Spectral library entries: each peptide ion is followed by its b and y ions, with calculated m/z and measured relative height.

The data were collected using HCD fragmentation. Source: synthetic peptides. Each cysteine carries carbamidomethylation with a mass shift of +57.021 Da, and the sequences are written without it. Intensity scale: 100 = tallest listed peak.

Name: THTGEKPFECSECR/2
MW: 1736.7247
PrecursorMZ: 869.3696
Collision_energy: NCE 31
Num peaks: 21
175.119 4 y1
239.114 63 b2
335.150 15 y2
340.162 20 b3
397.183 4 b4
526.226 20 b5
551.224 3 y4
654.321 19 b6
699.792 2 y11++
711.255 8 y5
750.316 30 y12++
818.846 13 y13++
840.297 5 y6
987.366 8 y7
1027.484 3 b9
1084.419 100 y8
1212.514 17 y9
1341.556 4 y10
1398.578 29 y11
1403.590 3 b12
1499.625 32 y12

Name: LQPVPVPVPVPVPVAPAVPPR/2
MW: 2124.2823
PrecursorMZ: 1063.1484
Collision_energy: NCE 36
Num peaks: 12
175.119 13 y1
242.150 83 b2
339.203 11 b3
369.224 16 y3
438.271 13 b4
535.324 10 b5
707.420 10 y7
903.541 27 y9
1099.662 60 y11
1295.783 100 y13
1491.905 81 y15
1688.026 68 y17

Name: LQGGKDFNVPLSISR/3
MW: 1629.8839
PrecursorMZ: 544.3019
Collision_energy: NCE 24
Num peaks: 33
175.119 1 y1
231.637 1 y4++
242.150 18 b2
262.151 1 y2
288.179 1 y5++
299.171 1 b3
300.161 1 b6++
336.706 70 y6++
356.193 1 b4
373.695 1 b7++
375.235 2 y3
386.240 3 y7++
430.717 14 b8++
462.267 13 y4
480.251 14 b9++
484.288 1 b5
528.777 2 b10++
575.351 10 y5
585.319 1 b11++
599.315 1 b6
628.835 1 b12++
638.356 1 y11++
666.867 1 y12++
672.404 100 y6
695.378 50 y13++
746.383 2 b7
759.407 5 y14++
771.472 2 y7
860.426 21 b8
885.515 1 y8
959.495 20 b9
1032.584 1 y9
1147.611 1 y10

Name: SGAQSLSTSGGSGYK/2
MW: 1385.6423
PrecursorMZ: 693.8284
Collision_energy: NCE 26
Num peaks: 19
145.061 8 b2
147.113 5 y1
216.098 22 b3
344.156 26 b4
367.198 3 y3
431.188 11 b5
454.230 3 y4
511.251 5 y5
544.273 13 b6
568.273 15 y6
586.283 19 y12++
621.802 6 y13++
631.305 6 b7
655.305 18 y7
756.352 29 y8
843.384 100 y9
956.468 35 y10
1043.500 58 y11
1171.559 4 y12

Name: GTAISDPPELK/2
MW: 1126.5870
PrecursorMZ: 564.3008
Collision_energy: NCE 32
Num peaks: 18
147.113 1 y1
159.076 3 b2
230.114 5 b3
260.197 3 y2
292.176 1 y5++
343.198 2 b4
389.239 1 y3
430.230 1 b5
449.748 1 y8++
486.292 5 y4
545.257 1 b6
583.345 100 y5
698.372 3 y6
785.404 18 y7
868.405 1 b9
898.488 6 y8
969.525 4 y9
981.489 1 b10

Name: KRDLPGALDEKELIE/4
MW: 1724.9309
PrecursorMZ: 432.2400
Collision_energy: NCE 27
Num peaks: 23
148.060 100 y1
257.161 2 b4++
261.145 7 y2
305.687 4 b5++
334.198 3 b6++
369.716 23 b7++
400.230 3 b3
408.563 2 b11+++
426.259 17 b8++
451.577 15 b12+++
483.772 24 b9++
489.272 61 b13+++
513.314 7 b4
526.966 5 b14+++
548.293 12 b10++
612.341 17 b11++
667.389 3 b6
676.862 40 b12++
733.404 82 b13++
738.426 12 b7
851.510 2 b8
966.537 4 b9
1095.579 2 b10

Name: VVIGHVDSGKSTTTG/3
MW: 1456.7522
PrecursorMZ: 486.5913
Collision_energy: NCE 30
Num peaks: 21
177.087 13 y2
199.144 34 b2
278.135 4 y3
312.228 1 b3
379.182 1 y4
466.214 1 y5
476.733 2 y10++
506.309 5 b5
545.262 37 y11++
573.773 34 y12++
590.820 1 b12++
594.309 2 y6
605.377 1 b6
630.315 100 y13++
651.331 5 y7
679.849 38 y14++
738.363 9 y8
853.390 24 y9
864.457 1 b9
952.458 16 y10
1146.539 2 y12

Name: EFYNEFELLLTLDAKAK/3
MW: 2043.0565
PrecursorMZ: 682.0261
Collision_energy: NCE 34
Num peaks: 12
147.113 31 y1
218.150 14 y2
277.118 51 b2
417.282 37 y4
532.309 34 y5
645.393 53 y6
746.441 100 y7
802.948 11 y14++
859.525 100 y8
972.609 47 y9
1085.693 32 y10
1214.735 9 y11

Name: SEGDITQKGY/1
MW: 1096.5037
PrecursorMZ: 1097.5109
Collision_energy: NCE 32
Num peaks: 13
217.082 26 b2
274.103 9 b3
367.198 100 y3
389.130 91 b4
495.256 26 y4
502.214 35 b5
596.304 53 y5
603.262 34 b6
709.388 13 y6
731.321 23 b7
859.416 16 b8
881.436 20 y8
916.437 36 b9

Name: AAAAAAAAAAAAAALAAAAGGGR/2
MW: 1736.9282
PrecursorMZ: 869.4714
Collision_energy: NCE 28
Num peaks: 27
175.119 33 y1
285.156 23 b4
346.183 20 y4
356.193 28 b5
417.220 17 y5
427.230 40 b6
488.258 31 y6
498.267 71 b7
559.295 38 y7
569.304 97 b8
630.332 52 y8
640.341 100 b9
711.378 89 b10
727.397 38 y19++
743.416 34 y9
782.416 69 b11
814.453 70 y10
853.453 47 b12
885.490 80 y11
924.490 29 b13
956.527 97 y12
995.527 28 b14
1027.564 97 y13
1098.601 97 y14
1169.639 91 y15
1240.676 47 y16
1311.713 30 y17

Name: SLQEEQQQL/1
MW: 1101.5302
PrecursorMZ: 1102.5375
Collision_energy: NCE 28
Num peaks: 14
132.102 2 y1
201.123 15 b2
260.160 23 y2
329.182 47 b3
388.219 32 y3
458.225 70 b4
516.278 36 y4
587.267 90 b5
645.320 12 y5
715.326 85 b6
774.363 10 y6
843.384 100 b7
902.421 17 y7
971.443 58 b8

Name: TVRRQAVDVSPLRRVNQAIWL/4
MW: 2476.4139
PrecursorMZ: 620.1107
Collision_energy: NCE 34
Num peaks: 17
132.102 100 y1
201.123 37 b2
257.166 13 b4++
318.181 38 y2
321.196 5 b5++
357.224 7 b3
463.762 71 b8++
513.296 11 b9++
556.812 9 b10++
605.339 13 b11++
616.694 13 b16+++
659.380 35 b17+++
683.059 53 b18+++
720.754 48 b19+++
776.460 39 y13++
833.973 15 y14++
883.507 19 y15++

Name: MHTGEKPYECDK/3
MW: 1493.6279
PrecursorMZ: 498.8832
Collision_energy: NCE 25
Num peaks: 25
147.113 4 y1
262.140 1 y2
269.107 51 b2
342.660 1 b6++
370.154 6 b3
391.187 2 b7++
406.168 29 y6++
422.170 2 y3
427.176 1 b4
470.216 3 y7++
472.718 1 b8++
534.737 1 y8++
537.240 1 b9++
551.213 4 y4
556.218 7 b5
563.248 14 y9++
613.772 100 y10++
617.255 1 b10++
674.768 6 b11++
682.301 23 y11++
684.313 6 b6
714.276 6 y5
811.329 19 y6
939.424 1 y7
1125.488 1 y9

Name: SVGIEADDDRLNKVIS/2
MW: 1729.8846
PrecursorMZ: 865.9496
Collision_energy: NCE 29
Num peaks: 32
187.108 19 b2
219.134 4 y2
244.129 46 b3
357.213 15 b4
446.297 5 y4
486.256 7 b5
557.293 2 b6
623.325 2 y11++
643.305 1 b12++
672.320 3 b7
687.847 3 y12++
707.352 22 b13++
744.389 3 y13++
756.886 100 b14++
772.899 17 y14++
787.347 2 b8
813.428 39 b15++
822.434 3 y15++
829.525 7 y7
902.374 2 b9
944.552 8 y8
1058.475 8 b10
1059.579 6 y9
1171.559 5 b11
1174.606 11 y10
1245.643 19 y11
1285.602 8 b12
1374.686 24 y12
1413.697 6 b13
1487.770 1 y13
1512.765 2 b14
1544.792 9 y14